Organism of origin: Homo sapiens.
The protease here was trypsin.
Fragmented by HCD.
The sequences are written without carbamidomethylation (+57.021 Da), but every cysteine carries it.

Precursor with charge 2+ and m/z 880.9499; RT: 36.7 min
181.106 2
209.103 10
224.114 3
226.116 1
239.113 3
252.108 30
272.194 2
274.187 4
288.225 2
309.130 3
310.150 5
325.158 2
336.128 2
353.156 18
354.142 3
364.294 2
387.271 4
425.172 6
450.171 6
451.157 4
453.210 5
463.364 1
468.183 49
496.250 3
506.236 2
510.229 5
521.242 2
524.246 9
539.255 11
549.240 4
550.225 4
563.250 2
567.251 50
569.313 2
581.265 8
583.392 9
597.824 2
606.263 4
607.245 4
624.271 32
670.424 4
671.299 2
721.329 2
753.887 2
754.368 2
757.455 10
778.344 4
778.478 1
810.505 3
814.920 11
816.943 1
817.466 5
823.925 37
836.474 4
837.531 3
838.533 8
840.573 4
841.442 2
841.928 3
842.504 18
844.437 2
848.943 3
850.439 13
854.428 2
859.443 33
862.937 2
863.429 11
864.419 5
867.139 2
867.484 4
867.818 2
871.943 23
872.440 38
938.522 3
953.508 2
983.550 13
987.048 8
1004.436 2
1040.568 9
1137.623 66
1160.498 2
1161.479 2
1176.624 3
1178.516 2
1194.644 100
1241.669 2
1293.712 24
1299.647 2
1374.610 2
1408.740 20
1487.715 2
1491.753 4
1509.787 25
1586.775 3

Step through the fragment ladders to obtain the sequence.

With a charge of 2+, the precursor at m/z 880.9499 amounts to 1759.885 Da as a neutral molecule.

y series (read from the C-terminus; start 19.018, water plus a proton):
y2 274.187: +255.169 = a gap that may be R + V (this step gives no order)
y3 387.271: +113.084 = L/I
y5 583.392: +196.121 = a gap that may be P + V (this step gives no order)
y6 670.424: +87.032 = S
y7 757.455: +87.031 = S
y9 983.550: +226.095 = a gap that may be E + P (this step gives no order)
y10 1040.568: +57.018 = G
y11 1137.623: +97.055 = P
y12 1194.644: +57.021 = G
y13 1293.712: +99.068 = V
y14 1408.740: +115.028 = D
y15 1509.787: +101.047 = T
Remainder from the last y ion to MH+: 251.11 = a gap that may be H + N (this step gives no order)

The b ladder begins at 1.007 (a proton) and is read from the N-terminus:
b2 252.108: +251.101 = a gap that may be H + N (this step gives no order)
b3 353.156: +101.048 = T
b4 468.183: +115.027 = D
b5 567.251: +99.068 = V
b6 624.271: +57.020 = G
b7 721.329: +97.058 = P
b8 778.344: +57.015 = G
b10 1004.436: +226.092 = a gap that may be E + P (this step gives no order)
b(n) 1487.715: +483.279 = a gap, left open
b(n) 1586.775: +99.060 = V
Delta mass, final b ion to full peptide (MH+ minus water): 156.11 = R

Reading, N- to C-terminus: (251.101 Da)TDVGPG(226.092 Da)SS(196.121 Da)LVR (unresolved stretches are given as masses). L = Leu or Ile.

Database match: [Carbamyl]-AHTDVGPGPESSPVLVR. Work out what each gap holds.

251.101 = [Carbamyl]-AH (calculated 251.102)
226.092 = PE (calculated 226.095)
196.121 = PV (calculated 196.121)
Whole peptide: calculated 1759.885 Da, measured 1759.885.

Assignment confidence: high
Identified fragments: 224.114 a2, 239.113 int. HT, 252.108 b2, 274.187 y2, 325.158 a3, 336.128 int. HTD-H2O, 353.156 b3, 354.142 int. HTD, 387.271 y3, 450.171 b4-H2O, 453.210 int. HTDV, 468.183 b4, 539.255 a5, 549.240 b5-H2O, 567.251 b5, 569.313 y11 2+, 583.392 y5, 597.824 y12 2+, 606.263 b6-H2O, 624.271 b6, 670.424 y6, 721.329 b7, 757.455 y7, 778.344 b8, 814.920 y16-H2O 2+, 823.925 y16 2+, 871.943 prec-H2O 2+, 872.440 prec-NH3 2+, 983.550 y9, 1004.436 b10, 1040.568 y10, 1137.623 y11, 1160.498 b12-H2O, 1176.624 y12-H2O, 1194.644 y12, 1293.712 y13, 1408.740 y14, 1487.715 b15, 1509.787 y15, 1586.775 b16